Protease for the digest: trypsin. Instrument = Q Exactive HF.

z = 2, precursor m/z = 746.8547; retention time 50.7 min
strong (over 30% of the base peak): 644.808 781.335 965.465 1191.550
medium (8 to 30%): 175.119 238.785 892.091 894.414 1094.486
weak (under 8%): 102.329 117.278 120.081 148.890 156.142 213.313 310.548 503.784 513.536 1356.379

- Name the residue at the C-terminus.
  Arginine, written R.

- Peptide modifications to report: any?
  Yes. On the peptide: carbamidomethylation on C11.

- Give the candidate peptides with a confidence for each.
  GFPPEAINNFC(+57.02)AR (99%)

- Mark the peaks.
  120.081 -> F immonium, 175.119 -> y1, 644.808 -> y11^2+, 781.335 -> y6, 894.414 -> y7, 965.465 -> y8, 1094.486 -> y9, 1191.550 -> y10

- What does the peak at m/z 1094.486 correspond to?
  The annotation at m/z 1094.486 is y9, which stands for the last 9 residues (EAINNFCAR), charge 1+.